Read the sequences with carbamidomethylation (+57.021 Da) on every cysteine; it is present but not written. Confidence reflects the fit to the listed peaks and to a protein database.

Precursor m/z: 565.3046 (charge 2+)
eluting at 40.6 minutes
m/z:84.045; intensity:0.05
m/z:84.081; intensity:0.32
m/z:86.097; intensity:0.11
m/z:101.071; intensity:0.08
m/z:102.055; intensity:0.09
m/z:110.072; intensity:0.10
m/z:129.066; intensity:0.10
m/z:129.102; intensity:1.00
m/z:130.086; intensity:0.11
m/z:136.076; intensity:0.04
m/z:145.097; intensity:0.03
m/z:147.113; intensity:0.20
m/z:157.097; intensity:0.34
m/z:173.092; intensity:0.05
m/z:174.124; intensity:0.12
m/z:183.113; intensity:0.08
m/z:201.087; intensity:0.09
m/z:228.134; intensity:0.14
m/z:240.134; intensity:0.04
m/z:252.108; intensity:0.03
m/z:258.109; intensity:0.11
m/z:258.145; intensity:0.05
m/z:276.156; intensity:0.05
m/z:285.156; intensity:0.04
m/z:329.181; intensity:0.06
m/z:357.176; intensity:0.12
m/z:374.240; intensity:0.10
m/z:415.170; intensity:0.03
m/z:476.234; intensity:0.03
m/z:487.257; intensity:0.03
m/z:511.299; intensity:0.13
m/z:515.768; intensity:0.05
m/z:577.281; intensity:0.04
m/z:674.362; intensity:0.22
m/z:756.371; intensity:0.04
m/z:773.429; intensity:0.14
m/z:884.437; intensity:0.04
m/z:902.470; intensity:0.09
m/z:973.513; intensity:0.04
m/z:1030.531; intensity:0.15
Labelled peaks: 84.045 E-H2O immonium | 84.081 K-NH3 immonium | 86.097 L/I immonium | 101.071 int GA-CO | 102.055 E immonium | 110.072 H immonium | 129.066 int GA | 129.102 a2 | 130.086 y1-NH3 | 136.076 Y immonium | 147.113 y1 | 157.097 b2 | 173.092 int AE-CO | 201.087 int AE | 228.134 b3 | 252.108 int HN | 258.109 int GAE | 329.181 a4 | 357.176 b4 | 374.240 y3 | 415.170 int YHN | 487.257 y8++ | 511.299 y4 | 515.768 y9++ | 674.362 y5 | 756.371 b7 | 773.429 y6 | 902.470 y7 | 973.513 y8 | 1030.531 y9
Assignment: VGAEVYHNLK [99%]
Modifications: none
Monoisotopic mass: 1128.5928 Da
Mass error: +1.7 ppm
Intensity explained: 89%
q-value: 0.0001
From protein: phosphopyruvate hydratase (ENO1, H0Z098)
Precursor neutral mass: 1128.595 Da
Stretches of unproven order: N8-L9

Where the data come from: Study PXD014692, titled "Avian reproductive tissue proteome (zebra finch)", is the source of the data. Sample organism: Taeniopygia guttata. Conditions of this sample: run type: fraction series; extract: RIPA buffer protein extract, SDS-PAGE in-gel tryptic digest. The protease used was trypsin. MS2 spectra: HCD, acquired on Q Exactive.